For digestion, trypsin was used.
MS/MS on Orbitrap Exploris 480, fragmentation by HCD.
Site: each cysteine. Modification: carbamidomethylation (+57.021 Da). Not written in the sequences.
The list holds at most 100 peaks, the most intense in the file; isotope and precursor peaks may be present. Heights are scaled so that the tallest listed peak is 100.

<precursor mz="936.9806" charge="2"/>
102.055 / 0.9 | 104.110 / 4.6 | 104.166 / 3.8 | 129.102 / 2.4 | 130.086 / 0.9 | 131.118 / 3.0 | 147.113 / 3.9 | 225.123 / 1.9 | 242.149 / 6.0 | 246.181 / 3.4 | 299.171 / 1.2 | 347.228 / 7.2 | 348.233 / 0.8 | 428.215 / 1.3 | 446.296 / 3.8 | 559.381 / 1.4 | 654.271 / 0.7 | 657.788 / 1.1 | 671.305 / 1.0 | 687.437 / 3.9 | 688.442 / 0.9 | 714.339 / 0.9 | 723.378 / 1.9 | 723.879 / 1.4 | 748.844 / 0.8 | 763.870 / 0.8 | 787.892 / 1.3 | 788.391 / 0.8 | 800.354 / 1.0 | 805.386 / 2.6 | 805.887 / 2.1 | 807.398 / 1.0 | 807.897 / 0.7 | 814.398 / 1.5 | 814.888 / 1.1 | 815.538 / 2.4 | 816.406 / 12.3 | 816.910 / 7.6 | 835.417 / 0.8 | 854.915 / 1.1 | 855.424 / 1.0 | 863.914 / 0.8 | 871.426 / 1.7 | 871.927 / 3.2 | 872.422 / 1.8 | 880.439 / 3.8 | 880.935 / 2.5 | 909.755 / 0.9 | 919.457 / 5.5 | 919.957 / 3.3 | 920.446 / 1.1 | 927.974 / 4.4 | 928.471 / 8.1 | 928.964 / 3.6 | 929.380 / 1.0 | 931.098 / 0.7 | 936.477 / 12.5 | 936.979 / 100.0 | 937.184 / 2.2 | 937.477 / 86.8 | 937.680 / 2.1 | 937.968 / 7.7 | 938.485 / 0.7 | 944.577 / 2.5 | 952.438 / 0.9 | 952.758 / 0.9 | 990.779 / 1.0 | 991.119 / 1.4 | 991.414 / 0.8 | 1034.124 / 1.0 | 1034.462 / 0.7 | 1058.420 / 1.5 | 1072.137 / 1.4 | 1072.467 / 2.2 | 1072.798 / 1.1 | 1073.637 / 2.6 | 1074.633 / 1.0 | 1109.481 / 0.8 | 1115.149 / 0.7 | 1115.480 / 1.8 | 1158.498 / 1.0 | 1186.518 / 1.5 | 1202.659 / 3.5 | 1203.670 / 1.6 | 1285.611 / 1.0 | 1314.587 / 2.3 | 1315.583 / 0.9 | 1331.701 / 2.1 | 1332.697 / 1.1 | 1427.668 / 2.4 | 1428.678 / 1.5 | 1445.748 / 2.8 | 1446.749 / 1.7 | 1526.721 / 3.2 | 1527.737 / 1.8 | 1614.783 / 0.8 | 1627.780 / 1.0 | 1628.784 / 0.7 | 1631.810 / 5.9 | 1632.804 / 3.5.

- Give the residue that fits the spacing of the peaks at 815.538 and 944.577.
  The spacing comes out at 129.039. That corresponds to glutamate (E), residue mass 129.043.

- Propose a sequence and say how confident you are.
  LQGENEEEEKGAIVTVK
P(correct): 0.99
Other contenders: -

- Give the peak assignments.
  147.113 → y1
246.181 → y2
347.228 → y3
446.296 → y4
559.381 → y5
687.437 → y7
815.538 → y8
944.577 → y9
1073.637 → y10
1202.659 → y11
1331.701 → y12
1445.748 → y13
723.378 → y13 2+
787.892 → y14 2+
1631.810 → y15
816.406 → y15 2+
880.439 → y16 2+
242.149 → b2
299.171 → b3
428.215 → b4
671.305 → b6
800.354 → b7
929.380 → b8
1058.420 → b9
1186.518 → b10
1314.587 → b12
657.788 → b12 2+
1427.668 → b13
714.339 → b13 2+
1526.721 → b14
763.870 → b14 2+
1627.780 → b15
814.398 → b15 2+
863.914 → b16 2+
129.102 → y1-H2O
130.086 → y1-NH3
1614.783 → y15-NH3
807.398 → y15-H2O 2+
871.426 → y16-H2O 2+
871.927 → y16-NH3 2+
225.123 → b2-NH3
654.271 → b6-NH3
805.386 → b15-H2O 2+
854.915 → b16-H2O 2+
927.974 → p-H2O 2+
928.471 → p-NH3 2+
936.979 → p 2+
102.055 → imm(E)
348.233 → y3 M+1
688.442 → y7 M+1
723.879 → y13 2+ M+1
788.391 → y14 2+ M+1
805.887 → b15-H2O 2+ M+1
807.897 → y15-H2O 2+ M+1
816.910 → y15 2+ M+1
855.424 → b16-H2O 2+ M+1
872.422 → y16-NH3 2+ M+1
880.935 → y16 2+ M+1
928.964 → p-NH3 2+ M+1
937.477 → p 2+ M+1
1074.633 → y10 M+1
1203.670 → y11 M+1
1315.583 → b12 M+1
1332.697 → y12 M+1
1428.678 → b13 M+1
1446.749 → y13 M+1
1527.737 → b14 M+1
1628.784 → b15 M+1
1632.804 → y15 M+1

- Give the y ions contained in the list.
  y1, y2, y3, y4, y5, y7, y8, y9, y10, y11, y12, y13, y14, y15 and y16.

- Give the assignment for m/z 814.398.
  m/z 814.398 is due to b15 2+, that is, the first 15 residues (LQGENEEEEKGAIVT), charge 2+.

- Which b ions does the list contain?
  b2, b3, b4, b6, b7, b8, b9, b10, b12, b13, b14, b15 and b16.